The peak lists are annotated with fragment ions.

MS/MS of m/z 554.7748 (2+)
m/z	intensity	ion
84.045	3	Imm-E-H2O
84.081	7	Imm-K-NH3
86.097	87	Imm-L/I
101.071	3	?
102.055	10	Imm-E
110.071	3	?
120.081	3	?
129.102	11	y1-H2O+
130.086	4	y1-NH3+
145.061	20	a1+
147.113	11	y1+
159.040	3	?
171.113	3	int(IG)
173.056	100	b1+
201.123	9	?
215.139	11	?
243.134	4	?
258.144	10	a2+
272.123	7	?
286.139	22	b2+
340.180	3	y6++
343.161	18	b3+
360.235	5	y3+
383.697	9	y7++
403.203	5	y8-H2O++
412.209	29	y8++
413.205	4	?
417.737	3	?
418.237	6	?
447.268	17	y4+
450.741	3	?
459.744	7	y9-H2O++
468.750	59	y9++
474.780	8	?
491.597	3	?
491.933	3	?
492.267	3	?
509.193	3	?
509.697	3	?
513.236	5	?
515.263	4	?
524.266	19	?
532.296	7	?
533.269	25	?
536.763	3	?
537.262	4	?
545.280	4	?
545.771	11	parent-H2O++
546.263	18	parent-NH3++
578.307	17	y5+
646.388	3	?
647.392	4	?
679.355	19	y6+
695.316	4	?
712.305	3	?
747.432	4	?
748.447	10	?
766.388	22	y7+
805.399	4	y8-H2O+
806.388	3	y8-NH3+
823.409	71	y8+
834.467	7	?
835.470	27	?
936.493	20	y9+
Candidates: {"(carb)-EIGSTMSGRK": "firm"}
Elemental formula: C43H77N15O17S | Theoretical neutral mass: 1107.5343 Da | Share of listed intensity explained: 75% | Species: Homo sapiens | Neutral mass: 1107.535 Da | Stretches of unproven order: G8-R9

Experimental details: The material is from Homo sapiens. Peptides were produced with trypsin as the protease. Fragmentation by HCD.